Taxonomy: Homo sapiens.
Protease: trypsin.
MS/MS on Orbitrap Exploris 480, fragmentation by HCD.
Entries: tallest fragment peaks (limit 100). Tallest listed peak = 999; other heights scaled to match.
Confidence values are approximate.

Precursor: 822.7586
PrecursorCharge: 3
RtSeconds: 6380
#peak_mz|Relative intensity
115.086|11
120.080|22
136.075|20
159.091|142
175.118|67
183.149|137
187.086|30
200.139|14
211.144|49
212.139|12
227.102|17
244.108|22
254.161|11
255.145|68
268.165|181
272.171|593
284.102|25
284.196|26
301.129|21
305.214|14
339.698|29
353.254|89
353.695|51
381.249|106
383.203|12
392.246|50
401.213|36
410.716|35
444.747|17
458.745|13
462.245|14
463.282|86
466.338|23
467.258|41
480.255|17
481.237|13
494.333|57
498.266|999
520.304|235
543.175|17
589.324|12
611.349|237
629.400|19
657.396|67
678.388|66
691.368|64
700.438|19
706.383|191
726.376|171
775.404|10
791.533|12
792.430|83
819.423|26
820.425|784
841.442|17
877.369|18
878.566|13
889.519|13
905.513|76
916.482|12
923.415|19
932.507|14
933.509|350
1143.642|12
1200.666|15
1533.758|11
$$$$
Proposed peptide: (+304.21)-SAGWNIPIGLLYC(+47.98)DLPEPR
Certainty: 90%
Elemental formula: C105[13C]7H173N25[15N]2O33S
Theoretical neutral mass: 2465.2585 Da
Protein match: Serotransferrin (TF, P02787)
Species: Homo sapiens
Residues the ladder does not order: P7-I8, L10-Y12
Ion assignments: 136.075 [Imm-Y] | 159.091 [Imm-W] | 175.118 [y1] | 183.149 [IP-CO internal] | 211.144 [IP internal] | 227.102 [PE internal] | 244.108 [GW internal] | 254.161 [y2-H2O] | 255.145 [y2-NH3] | 268.165 [PIG internal] | 272.171 [y2] | 284.196 [IGL internal] | 301.129 [WN internal] | 305.214 [tag ion] | 381.249 [IPIG internal] | 383.203 [y3-H2O] | 392.246 [b1] | 401.213 [y3] | 463.282 [b2] | 480.255 [y4-H2O] | 481.237 [y4-NH3] | 494.333 [PIGLL internal] | 498.266 [y4] | 520.304 [b3] | 543.175 [LYC(+47.98)D internal] | 611.349 [y5] | 657.396 [PIGLLY internal] | 678.388 [a4] | 706.383 [b4] | 726.376 [y6] | 792.430 [a5] | 820.425 [b5] | 877.369 [y7] | 905.513 [a6] | 916.482 [b6-NH3] | 933.509 [b6] | 1143.642 [b8] | 1200.666 [b9] | 1533.758 [y13]